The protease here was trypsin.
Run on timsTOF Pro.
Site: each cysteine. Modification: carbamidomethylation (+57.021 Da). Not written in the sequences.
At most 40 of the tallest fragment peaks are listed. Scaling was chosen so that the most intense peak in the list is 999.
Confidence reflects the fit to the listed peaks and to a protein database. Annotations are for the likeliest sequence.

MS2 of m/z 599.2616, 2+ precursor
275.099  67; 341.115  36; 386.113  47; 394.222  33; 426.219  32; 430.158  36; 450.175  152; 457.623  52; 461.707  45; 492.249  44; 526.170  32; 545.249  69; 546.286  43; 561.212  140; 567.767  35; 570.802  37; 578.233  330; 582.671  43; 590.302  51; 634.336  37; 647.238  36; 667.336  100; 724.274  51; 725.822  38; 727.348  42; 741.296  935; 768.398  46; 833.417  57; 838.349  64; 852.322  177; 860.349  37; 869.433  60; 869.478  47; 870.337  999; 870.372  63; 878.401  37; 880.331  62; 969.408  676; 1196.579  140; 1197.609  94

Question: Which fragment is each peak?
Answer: y3 +CDR = 450.175; y4 +Q = 578.233; y5 +Y = 741.296; y6 +E = 870.337; y7 +V = 969.408; y4-NH3 = 561.212; y5-NH3 = 724.274; y6-H2O = 852.322

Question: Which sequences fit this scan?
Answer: EVVEYQCDR
Posterior probability: 99%

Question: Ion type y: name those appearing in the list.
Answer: y3, y4, y5, y6 and y7.

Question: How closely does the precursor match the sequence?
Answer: We calculate m/z 599.2639, so the error is -3.8 ppm.

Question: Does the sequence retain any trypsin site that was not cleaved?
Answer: No missed sites.